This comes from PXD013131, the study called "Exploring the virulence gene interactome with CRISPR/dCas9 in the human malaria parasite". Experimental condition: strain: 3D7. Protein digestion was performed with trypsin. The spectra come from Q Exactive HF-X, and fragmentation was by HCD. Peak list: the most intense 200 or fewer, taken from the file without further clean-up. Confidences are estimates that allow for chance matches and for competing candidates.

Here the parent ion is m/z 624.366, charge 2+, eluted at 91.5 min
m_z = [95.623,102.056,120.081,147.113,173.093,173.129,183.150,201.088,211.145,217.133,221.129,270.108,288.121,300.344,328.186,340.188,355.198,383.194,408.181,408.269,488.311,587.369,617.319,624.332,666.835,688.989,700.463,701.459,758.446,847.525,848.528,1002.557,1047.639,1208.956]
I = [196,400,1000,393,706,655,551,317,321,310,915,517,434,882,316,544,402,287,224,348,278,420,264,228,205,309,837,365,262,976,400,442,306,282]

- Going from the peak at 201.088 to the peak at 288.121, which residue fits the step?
  gap=87.033; residue=serine (S); residue mass=87.032

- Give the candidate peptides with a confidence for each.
  EASLFLVDLIK, confident, 99%

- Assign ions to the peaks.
  102.056 (a1), 120.081 (immonium F), 147.113 (y1), 173.093 (a2), 201.088 (b2), 270.108 (b3-H2O), 288.121 (b3), 328.186 (int LVD), 383.194 (b4-H2O), 488.311 (y4), 587.369 (y5), 700.463 (y6), 847.525 (y7), 848.528 (y7 iso1), 1047.639 (y9)

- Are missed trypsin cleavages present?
  None.

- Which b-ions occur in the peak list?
  b2 and b3.

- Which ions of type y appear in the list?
  y1, y4, y5, y6, y7 and y9.

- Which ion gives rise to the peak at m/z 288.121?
  The annotation at m/z 288.121 is b3, which stands for the first 3 residues (EAS), charge 1+.